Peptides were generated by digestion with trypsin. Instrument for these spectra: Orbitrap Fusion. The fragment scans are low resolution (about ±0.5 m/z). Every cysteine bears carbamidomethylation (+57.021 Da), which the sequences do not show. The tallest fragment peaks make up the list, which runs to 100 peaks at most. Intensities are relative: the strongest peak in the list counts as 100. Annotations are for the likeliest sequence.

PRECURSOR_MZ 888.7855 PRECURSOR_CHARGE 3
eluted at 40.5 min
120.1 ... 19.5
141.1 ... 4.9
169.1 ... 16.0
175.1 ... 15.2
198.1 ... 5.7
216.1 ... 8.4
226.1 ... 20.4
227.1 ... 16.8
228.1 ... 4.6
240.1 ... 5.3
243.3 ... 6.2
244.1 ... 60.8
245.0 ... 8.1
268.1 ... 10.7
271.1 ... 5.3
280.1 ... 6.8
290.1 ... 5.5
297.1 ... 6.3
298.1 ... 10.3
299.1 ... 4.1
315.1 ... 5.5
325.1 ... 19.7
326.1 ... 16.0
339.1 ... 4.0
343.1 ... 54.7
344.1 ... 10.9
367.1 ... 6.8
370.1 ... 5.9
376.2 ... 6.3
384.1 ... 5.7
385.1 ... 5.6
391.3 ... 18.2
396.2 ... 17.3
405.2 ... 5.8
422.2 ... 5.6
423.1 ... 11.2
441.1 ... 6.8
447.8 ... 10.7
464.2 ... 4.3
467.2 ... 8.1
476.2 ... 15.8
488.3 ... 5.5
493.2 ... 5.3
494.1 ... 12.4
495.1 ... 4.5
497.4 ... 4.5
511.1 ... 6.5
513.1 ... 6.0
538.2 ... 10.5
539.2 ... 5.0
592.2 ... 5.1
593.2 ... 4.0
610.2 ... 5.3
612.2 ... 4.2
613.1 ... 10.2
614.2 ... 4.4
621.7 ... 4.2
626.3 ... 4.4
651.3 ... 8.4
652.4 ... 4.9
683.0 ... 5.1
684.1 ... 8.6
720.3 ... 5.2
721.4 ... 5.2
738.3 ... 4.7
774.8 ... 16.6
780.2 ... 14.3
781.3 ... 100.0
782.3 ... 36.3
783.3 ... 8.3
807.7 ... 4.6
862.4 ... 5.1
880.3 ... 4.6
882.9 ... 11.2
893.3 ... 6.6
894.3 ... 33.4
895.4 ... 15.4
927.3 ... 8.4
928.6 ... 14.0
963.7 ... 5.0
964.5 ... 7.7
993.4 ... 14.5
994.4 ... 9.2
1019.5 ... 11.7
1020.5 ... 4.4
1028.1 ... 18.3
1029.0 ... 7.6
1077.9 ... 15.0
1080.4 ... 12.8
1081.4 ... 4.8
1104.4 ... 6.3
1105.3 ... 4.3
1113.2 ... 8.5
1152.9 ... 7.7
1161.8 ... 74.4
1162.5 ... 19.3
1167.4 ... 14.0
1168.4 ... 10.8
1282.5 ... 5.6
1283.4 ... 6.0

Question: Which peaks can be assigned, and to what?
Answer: 120.1 immonium F | 175.1 y1 | 216.1 a2 | 226.1 b2-H2O | 244.1 b2 | 290.1 y2 | 315.1 a3 | 325.1 b3-H2O | 343.1 b3 | 391.3 y6++ | 422.2 b4-H2O | 423.1 b4-NH3 | 447.8 y7++ | 476.2 y3 | 493.2 b5-H2O | 494.1 b5-NH3 | 495.1 b5-NH3 iso1 | 511.1 b5 | 592.2 b6-H2O | 610.2 b6 | 613.1 y4 | 614.2 y4 iso1 | 684.1 y5 | 720.3 b7-H2O | 738.3 b7 | 774.8 y21+++ | 781.3 y6 | 782.3 y6 iso1 | 862.4 b9-H2O | 880.3 b9 | 882.9 p-H2O+++ | 894.3 y7 | 895.4 y7 iso1 | 928.6 y16++ | 993.4 y8 or b10 | 1028.1 y18++ | 1077.9 y19++ | 1080.4 y9 | 1081.4 y9 iso1 | 1113.2 y20++ | 1161.8 y21++ | 1167.4 y10 | 1168.4 y10 iso1 | 1282.5 y11

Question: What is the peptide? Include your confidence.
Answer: QDVPAVQAALEFLDSSVLPAHWDR [99%]

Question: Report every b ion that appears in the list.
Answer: b2, b3, b5, b6, b7 and b9.